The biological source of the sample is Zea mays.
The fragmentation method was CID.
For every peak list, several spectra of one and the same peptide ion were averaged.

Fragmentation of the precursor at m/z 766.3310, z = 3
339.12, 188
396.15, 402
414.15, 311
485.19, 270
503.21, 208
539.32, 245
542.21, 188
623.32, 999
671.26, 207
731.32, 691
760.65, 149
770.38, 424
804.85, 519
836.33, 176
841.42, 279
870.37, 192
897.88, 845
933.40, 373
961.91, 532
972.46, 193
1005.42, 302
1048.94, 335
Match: EASSGAGEFPMTC(cam)MAFPVDHR
Conf.: high, 99%
PTMs: carbamidomethylation on C13
Monoisotopic mass: 2295.9711 Da
Bonds covered: 10 of 20
Fragment ions: 623.32 y5, 770.38 y6, 841.42 y7, 972.46 y8, 731.32 y12²⁺, 804.85 y13²⁺, 897.88 y15²⁺, 961.91 y17²⁺, 1005.42 y18²⁺, 1048.94 y19²⁺, 503.21 b6, 836.33 b9, 414.15 b5-H2O, 485.19 b6-H2O, 542.21 b7-H2O, 671.26 b8-H2O